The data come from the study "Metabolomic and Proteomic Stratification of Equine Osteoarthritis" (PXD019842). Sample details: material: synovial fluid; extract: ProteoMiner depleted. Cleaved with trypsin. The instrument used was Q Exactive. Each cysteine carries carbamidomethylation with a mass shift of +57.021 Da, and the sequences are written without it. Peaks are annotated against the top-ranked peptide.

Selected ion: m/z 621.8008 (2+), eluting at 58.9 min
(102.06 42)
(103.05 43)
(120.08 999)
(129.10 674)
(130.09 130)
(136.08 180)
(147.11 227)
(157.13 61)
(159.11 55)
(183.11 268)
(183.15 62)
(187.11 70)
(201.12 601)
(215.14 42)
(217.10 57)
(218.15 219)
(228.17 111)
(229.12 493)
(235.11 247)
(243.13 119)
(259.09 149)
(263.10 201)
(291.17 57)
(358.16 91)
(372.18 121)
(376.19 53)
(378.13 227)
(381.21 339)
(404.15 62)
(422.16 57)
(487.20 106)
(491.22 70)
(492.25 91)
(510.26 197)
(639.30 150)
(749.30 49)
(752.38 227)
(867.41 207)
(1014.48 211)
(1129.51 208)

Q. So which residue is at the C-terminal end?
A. Lysine (K).

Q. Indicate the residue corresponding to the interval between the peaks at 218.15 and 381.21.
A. A residue mass of 163.06, that of tyrosine (Y), matches the observed gap of 163.06.

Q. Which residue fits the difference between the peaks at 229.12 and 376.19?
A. Gap of 147.07 observed, consistent with residue mass 147.07 for phenylalanine (F).

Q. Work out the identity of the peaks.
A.
| m/z | ion |
|---|---|
| 147.11 | y1 +K |
| 218.15 | y2 +A |
| 381.21 | y3 +Y |
| 510.26 | y4 +E |
| 639.30 | y5 +E |
| 752.38 | y6 +L |
| 867.41 | y7 +D |
| 1014.48 | y8 +F |
| 1129.51 | y9 +D |
| 229.12 | b2 +ID |
| 376.19 | b3 +F |
| 491.22 | b4 +D |
| 129.10 | y1-H2O |
| 130.09 | y1-NH3 |
| 492.25 | y4-H2O |
| 201.12 | a2 |
| 215.14 | internal LE-CO |
| 235.11 | internal YA |
| 243.13 | internal LE |
| 259.09 | internal EE |
| 263.10 | internal DF |
| 358.16 | internal DLE |
| 372.18 | internal LEE |
| 378.13 | internal DFD |
| 404.15 | internal EEY-H2O |
| 422.16 | internal EEY |
| 487.20 | internal DLEE |
| 102.06 | imm(E) |
| 120.08 | imm(F) |
| 136.08 | imm(Y) |

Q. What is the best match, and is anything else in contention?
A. IDFDLEEYAK
Probability correct: 99%

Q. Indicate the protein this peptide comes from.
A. Cytosolic non-specific dipeptidase (CNDP2, F7B5P1), residues 280 to 289 (not unique: other genes encoding it, 1).

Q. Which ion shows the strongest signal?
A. For m/z 120.08, the assignment is imm(F): the immonium ion of phenylalanine.

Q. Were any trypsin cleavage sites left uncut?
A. Zero missed sites.